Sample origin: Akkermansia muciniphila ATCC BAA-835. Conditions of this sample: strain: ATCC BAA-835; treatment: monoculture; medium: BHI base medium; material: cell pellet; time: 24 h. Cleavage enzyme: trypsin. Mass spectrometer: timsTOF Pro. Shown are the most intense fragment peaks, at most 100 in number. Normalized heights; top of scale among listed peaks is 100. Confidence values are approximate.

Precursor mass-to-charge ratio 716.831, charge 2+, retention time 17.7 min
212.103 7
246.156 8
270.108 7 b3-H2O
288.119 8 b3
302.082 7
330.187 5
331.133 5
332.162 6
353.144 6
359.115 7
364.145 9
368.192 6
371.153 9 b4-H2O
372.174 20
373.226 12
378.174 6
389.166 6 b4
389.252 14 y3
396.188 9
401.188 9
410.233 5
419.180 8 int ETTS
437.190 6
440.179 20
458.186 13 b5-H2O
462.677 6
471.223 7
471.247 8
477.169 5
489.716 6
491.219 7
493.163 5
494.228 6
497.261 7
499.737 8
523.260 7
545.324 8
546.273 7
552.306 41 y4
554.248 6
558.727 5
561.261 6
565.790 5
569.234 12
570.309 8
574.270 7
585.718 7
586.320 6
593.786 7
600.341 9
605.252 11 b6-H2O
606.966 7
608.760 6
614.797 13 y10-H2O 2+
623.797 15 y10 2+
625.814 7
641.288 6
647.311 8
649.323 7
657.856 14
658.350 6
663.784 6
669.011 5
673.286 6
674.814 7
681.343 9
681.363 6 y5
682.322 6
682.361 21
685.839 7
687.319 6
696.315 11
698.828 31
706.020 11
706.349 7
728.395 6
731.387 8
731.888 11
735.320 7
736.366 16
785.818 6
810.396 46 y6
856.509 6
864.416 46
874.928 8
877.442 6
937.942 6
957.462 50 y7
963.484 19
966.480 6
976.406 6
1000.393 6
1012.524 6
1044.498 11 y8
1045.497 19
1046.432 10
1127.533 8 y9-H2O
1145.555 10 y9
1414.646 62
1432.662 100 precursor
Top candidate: GETTSFEEYLTR 0.50; or GETTSFEEYITR 0.50